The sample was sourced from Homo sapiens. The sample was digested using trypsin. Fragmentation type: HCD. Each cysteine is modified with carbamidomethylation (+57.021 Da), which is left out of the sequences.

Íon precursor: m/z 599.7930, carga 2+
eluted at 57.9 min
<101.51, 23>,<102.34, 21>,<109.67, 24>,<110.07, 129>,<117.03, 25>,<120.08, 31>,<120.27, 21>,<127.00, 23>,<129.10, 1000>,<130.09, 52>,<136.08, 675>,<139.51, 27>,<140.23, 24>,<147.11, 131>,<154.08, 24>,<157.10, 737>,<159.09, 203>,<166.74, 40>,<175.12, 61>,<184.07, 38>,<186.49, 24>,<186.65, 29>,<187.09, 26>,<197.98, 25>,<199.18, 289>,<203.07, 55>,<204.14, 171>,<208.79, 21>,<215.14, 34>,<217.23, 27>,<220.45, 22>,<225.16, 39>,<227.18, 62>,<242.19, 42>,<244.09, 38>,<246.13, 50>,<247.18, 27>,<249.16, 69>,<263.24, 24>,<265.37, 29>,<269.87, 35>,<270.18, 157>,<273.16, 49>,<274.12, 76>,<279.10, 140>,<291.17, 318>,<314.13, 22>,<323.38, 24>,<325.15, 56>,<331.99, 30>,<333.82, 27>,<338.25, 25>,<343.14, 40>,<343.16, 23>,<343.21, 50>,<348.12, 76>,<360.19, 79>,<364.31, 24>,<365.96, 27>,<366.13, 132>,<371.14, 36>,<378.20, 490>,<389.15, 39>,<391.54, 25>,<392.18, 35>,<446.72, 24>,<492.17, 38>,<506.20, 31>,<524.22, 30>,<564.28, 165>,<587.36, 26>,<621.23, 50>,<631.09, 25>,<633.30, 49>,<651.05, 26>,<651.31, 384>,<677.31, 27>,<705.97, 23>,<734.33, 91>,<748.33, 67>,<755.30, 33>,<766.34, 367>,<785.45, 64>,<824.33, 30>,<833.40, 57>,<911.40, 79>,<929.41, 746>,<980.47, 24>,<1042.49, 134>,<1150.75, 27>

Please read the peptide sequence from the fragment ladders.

Precursor m/z 599.7930, charge 2+, neutral mass 1197.571 Da.

y ladder (C-terminus first), start = water + proton (19.018):
y1 147.11: +128.09 = K
y2 204.14: +57.03 = G
y3 291.17: +87.03 = S
y4 378.20: +87.03 = S
y5 564.28: +186.08 = W
y6 651.31: +87.03 = S
y7 766.34: +115.03 = D
y8 929.41: +163.07 = Y
y9 1042.49: +113.08 = L/I
From the last y ion up to MH+: 156.09 = a gap, perhaps R, or G + V

b-ion series, N-terminus onward, starting at 1.007 (a proton):
b ion 157.10: +156.09 = a gap, perhaps R, or G + V
b ion 270.18: +113.08 = L/I

Partial sequence: {156.09}LYDSWSSGK. I and L are not distinguished.

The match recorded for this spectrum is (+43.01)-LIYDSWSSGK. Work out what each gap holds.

Gap 156.09 -> (+43.01)-L (156.090)
Its calculated mass is 1197.567 Da, and the precursor gives 1197.571.

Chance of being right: 0.99
Labelled peaks: 129.10 is a1; 929.41 is y8; 157.10 is b1; 136.08 is Imm-Y; 378.20 is y4; 651.31 is y6; 766.34 is y7; 291.17 is y3; 159.09 is Imm-W; 204.14 is y2; 564.28 is y5; 270.18 is b2; 279.10 is internal-YD; 1042.49 is y9; 366.13 is internal-YDS; 147.11 is y1; 360.19 is y4-H2O; 911.40 is y8-H2O; 348.12 is internal-YDS-H2O; 274.12 is internal-SW; 748.33 is y7-H2O; 203.07 is internal-DS; 130.09 is y1-NH3; 246.13 is internal-SW-CO; 633.30 is y6-H2O; 273.16 is y3-H2O; 242.19 is a2; 389.15 is internal-DSW; 371.14 is internal-DSW-H2O; 392.18 is internal-IYD